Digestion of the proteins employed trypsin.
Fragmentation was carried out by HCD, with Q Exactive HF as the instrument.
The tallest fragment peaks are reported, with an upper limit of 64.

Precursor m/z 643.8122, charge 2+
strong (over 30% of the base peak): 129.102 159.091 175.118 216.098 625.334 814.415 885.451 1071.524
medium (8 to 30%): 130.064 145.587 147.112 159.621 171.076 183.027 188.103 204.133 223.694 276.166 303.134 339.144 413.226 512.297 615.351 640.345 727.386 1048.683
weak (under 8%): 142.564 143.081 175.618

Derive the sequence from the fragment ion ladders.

Neutral precursor mass: 1285.610 Da, from m/z 643.8122 at charge 2+.

Start at 19.018 (water plus a proton) and follow the y series from the C-terminus:
y1 175.118: +156.100 = R
y2 276.166: +101.048 = T
y3 413.226: +137.060 = H
y4 512.297: +99.071 = V
y5 640.345: +128.048 = Q
y6 727.386: +87.041 = S
y7 814.415: +87.029 = S
y8 885.451: +71.036 = A
y9 1071.524: +186.073 = W
Gap between the last y ion and the whole peptide (MH+): 215.09 = possibly N + T, or Q + S (order not shown)

The steps fix {215.09}WASSQVHTR, where a mass stands for residues that they leave open.

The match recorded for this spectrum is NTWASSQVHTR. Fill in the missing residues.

The gap of 215.09 is NT, calculated 215.091.
Calculated mass 1285.616 Da; observed 1285.610 Da.

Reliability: confident
Annotated peaks:
  175.12 y1
  276.17 y2
  413.23 y3
  512.30 y4
  640.35 y5
  727.39 y6
  814.42 y7
  885.45 y8
  1071.52 y9
  216.10 b2
  188.10 a2
  159.09 imm. W